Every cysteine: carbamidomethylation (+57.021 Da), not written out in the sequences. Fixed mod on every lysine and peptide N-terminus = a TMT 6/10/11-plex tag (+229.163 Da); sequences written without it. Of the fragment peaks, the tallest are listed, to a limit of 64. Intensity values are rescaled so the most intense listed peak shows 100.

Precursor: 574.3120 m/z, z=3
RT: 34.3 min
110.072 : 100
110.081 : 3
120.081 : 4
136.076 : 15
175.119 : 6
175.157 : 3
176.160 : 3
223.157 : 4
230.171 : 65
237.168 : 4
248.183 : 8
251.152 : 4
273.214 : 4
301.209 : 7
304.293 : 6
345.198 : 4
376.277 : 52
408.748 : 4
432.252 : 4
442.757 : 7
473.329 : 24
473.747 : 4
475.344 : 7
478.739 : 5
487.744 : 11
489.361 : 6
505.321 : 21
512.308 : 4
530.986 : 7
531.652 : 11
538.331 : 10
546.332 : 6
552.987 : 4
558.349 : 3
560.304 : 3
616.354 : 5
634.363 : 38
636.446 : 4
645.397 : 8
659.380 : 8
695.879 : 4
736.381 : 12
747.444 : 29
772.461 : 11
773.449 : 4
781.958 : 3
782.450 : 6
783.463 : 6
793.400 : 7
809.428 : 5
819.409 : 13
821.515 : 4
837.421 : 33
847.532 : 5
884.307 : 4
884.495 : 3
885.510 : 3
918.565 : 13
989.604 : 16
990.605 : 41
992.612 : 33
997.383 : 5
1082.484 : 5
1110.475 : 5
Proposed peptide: DLDYTHLEEK 0.99
Formula: C71[13C]8H123N15[15N]2O25
Precursor mass error: +3.3 ppm
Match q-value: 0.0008
From protein: Early endosome antigen 1 (Eea1, A0A8I6AIN6)
Residues: 462-471
Organism: Rattus norvegicus
Peak annotations: 110.07 [immonium H], 230.17 [cleaved tag], 376.28 [y1], 634.36 [y3], 837.42 [b5], 747.44 [y4], 505.32 [y2], 136.08 [immonium Y], 819.41 [b5-18], 487.74 [b6^2], 442.76 [y5^2], 616.35 [y3-18], 478.74 [b6-18^2], 809.43 [a5], 251.15 [HL internal], 345.20 [b1], 223.16 [HL-28 internal]

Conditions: The material is from Rattus norvegicus. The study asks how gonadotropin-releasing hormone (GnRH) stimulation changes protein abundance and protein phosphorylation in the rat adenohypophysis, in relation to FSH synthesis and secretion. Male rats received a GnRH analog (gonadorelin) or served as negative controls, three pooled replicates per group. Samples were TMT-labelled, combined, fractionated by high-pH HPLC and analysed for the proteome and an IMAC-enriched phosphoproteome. Proteins were proteolysed with trypsin. Measured on Q Exactive HF (HCD).